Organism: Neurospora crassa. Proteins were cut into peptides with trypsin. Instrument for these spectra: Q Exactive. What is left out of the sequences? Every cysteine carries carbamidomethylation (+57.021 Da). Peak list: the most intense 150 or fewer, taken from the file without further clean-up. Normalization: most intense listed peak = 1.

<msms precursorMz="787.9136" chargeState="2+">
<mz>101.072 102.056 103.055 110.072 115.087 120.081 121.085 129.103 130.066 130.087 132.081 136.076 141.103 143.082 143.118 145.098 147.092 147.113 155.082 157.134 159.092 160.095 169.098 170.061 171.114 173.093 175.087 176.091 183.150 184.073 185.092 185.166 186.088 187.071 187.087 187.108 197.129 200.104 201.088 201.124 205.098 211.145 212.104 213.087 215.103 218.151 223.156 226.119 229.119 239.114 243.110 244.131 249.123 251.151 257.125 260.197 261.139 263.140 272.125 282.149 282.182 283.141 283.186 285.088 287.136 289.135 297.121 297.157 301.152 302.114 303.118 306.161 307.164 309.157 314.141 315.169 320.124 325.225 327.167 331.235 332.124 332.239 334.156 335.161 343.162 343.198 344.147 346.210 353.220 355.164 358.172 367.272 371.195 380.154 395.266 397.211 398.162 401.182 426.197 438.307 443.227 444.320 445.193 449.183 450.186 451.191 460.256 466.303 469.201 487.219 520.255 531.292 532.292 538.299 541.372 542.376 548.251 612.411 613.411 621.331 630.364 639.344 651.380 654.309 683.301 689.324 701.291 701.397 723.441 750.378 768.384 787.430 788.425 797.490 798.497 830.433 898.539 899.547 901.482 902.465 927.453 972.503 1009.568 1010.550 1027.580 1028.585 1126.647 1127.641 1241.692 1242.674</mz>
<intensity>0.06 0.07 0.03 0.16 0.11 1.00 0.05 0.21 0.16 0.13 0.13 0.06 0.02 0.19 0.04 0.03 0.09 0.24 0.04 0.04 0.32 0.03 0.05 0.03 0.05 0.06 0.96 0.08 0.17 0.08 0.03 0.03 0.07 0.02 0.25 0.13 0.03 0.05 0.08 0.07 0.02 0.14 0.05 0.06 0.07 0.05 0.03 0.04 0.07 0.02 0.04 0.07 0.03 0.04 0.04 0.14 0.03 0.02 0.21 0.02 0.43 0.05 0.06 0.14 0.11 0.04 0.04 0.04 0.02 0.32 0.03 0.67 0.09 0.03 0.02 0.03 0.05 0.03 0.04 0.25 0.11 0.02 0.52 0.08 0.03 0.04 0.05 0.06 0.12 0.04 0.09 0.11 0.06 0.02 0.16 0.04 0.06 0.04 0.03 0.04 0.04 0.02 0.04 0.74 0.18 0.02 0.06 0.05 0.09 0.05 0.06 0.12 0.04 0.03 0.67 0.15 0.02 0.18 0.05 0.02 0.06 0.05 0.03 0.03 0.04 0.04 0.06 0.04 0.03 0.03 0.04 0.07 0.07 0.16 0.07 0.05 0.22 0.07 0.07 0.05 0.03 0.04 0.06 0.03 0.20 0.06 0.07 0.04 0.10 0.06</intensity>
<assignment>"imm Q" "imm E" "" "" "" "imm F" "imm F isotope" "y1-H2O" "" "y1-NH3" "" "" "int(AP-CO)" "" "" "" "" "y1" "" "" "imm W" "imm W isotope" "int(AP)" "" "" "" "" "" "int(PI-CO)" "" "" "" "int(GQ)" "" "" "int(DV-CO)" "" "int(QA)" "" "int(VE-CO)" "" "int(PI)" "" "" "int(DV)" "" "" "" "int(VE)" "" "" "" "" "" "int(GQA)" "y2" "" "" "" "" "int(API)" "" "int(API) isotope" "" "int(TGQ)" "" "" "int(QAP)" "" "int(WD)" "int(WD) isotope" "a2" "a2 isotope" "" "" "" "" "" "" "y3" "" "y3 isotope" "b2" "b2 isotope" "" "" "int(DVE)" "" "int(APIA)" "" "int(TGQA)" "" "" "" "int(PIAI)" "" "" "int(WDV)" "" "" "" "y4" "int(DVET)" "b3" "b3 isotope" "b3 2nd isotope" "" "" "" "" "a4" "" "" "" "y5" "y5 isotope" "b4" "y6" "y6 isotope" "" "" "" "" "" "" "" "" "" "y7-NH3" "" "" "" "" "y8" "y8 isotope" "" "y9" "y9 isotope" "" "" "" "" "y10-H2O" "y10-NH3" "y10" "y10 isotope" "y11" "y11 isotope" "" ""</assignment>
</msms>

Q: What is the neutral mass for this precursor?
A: A neutral mass of 1573.813 Da follows from (m/z − 1.00728) × 2.

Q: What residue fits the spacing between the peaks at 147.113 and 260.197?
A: Spacing 113.084 -> leucine or isoleucine (L/I), residue mass 113.084.

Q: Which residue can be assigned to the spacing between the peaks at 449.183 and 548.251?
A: The gap comes to 99.068. The residue that fits is valine (V), residue mass 99.068.

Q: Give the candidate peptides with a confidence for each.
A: FWDVETGQAPIAIK (firm, 99%)

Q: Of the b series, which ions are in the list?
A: b2, b3 and b4.

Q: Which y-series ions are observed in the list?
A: y1, y2, y3, y4, y5, y6, y8, y9, y10 and y11.